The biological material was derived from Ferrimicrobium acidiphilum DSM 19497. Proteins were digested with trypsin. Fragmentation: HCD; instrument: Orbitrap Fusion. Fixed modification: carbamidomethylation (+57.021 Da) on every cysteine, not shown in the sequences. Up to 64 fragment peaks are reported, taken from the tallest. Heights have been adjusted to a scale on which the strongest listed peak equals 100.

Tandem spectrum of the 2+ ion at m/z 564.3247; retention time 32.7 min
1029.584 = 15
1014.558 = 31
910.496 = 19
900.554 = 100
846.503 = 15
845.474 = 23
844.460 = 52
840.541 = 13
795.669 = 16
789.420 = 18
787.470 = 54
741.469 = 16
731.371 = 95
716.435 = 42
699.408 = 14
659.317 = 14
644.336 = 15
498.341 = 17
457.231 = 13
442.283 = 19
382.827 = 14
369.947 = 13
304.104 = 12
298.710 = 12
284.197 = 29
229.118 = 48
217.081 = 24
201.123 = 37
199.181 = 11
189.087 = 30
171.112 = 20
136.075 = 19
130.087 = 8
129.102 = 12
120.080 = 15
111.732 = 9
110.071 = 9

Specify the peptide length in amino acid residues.
It contains 11 residues.

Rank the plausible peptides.
IGLLSSDGLPR
How sure: 0.99

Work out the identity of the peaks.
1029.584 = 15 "unassigned"
1014.558 = 31 "y(10)"
910.496 = 19 "unassigned"
900.554 = 100 "unassigned"
846.503 = 15 "unassigned"
845.474 = 23 "unassigned"
844.460 = 52 "y(8)"
840.541 = 13 "unassigned"
795.669 = 16 "unassigned"
789.420 = 18 "unassigned"
787.470 = 54 "unassigned"
741.469 = 16 "unassigned"
731.371 = 95 "y(7)"
716.435 = 42 "unassigned"
699.408 = 14 "unassigned"
659.317 = 14 "unassigned"
644.336 = 15 "y(6)"
498.341 = 17 "unassigned"
457.231 = 13 "unassigned"
442.283 = 19 "y(4)"
382.827 = 14 "unassigned"
369.947 = 13 "unassigned"
304.104 = 12 "unassigned"
298.710 = 12 "unassigned"
284.197 = 29 "b(3)"
229.118 = 48 "unassigned"
217.081 = 24 "unassigned"
201.123 = 37 "unassigned"
199.181 = 11 "unassigned"
189.087 = 30 "unassigned"
171.112 = 20 "b(2)"
136.075 = 19 "unassigned"
130.087 = 8 "unassigned"
129.102 = 12 "unassigned"
120.080 = 15 "unassigned"
111.732 = 9 "unassigned"
110.071 = 9 "unassigned"